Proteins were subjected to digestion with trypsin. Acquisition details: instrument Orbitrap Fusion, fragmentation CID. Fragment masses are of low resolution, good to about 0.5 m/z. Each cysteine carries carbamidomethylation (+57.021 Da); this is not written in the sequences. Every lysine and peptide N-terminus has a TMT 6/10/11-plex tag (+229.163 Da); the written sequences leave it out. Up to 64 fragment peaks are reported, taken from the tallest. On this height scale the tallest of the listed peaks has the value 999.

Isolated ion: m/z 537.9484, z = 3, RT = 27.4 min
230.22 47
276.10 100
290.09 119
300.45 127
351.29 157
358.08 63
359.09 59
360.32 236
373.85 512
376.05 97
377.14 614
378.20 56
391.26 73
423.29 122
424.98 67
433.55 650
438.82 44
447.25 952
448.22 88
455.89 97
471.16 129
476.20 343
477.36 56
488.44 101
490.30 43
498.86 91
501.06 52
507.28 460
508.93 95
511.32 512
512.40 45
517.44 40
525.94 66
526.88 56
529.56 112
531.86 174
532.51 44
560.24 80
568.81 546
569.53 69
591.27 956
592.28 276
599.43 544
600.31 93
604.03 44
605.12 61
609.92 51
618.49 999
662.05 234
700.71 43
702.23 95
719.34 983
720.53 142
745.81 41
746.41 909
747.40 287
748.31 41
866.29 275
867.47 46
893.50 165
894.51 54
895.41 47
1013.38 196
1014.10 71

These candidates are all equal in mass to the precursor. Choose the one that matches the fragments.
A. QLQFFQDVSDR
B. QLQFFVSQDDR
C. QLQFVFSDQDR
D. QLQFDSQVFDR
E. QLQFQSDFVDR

A, QLQFFQDVSDR. How many b and y ions does each candidate match? 15 for A, 12 for B, 9 for C, 10 for D and 9 for E.

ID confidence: 0.99
Ion assignments:
290.09,y2+
377.14,y3+
476.20,y4+
591.27,y5+
360.32,y6++
866.29,y7+
433.55,y7++
1013.38,y8+
507.28,y8++
358.08,b1+
471.16,b2+
599.43,b3+
746.41,b4+
373.85,b4++
893.50,b5+
447.25,b5++
511.32,b6++
568.81,b7++
618.49,b8++
662.05,b9++
702.23,y6-NH3+
351.29,y6-H2O++
719.34,y6+ or b10++
378.20,y3+ isotope
477.36,y4+ isotope
592.28,y5+ isotope
600.31,b3+ isotope
747.40,b4+ isotope
867.47,y7+ isotope
894.51,b5+ isotope